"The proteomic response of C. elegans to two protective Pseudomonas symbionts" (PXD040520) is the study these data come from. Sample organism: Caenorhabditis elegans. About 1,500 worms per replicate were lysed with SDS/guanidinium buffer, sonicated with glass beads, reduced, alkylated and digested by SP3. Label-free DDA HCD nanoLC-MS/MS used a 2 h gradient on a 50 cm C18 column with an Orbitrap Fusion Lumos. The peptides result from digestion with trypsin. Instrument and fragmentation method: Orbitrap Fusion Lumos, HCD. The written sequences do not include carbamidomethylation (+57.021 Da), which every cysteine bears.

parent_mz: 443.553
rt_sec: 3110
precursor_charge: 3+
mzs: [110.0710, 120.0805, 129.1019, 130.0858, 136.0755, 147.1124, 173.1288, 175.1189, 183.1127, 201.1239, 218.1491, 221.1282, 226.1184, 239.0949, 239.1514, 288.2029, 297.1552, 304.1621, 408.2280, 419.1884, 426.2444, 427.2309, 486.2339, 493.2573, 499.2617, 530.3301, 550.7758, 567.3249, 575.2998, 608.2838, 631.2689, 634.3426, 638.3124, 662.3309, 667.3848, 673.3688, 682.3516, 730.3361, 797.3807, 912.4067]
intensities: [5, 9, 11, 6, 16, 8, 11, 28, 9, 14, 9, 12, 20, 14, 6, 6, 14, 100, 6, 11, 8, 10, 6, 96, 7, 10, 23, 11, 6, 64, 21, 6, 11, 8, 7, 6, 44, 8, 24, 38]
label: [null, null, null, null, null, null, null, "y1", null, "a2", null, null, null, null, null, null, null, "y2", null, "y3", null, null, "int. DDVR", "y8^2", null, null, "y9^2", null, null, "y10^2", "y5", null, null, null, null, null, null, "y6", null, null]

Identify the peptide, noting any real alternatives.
{"IDDVRVPDDER": "99%"}

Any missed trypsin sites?
Yes; the enzyme missed 1, after R5.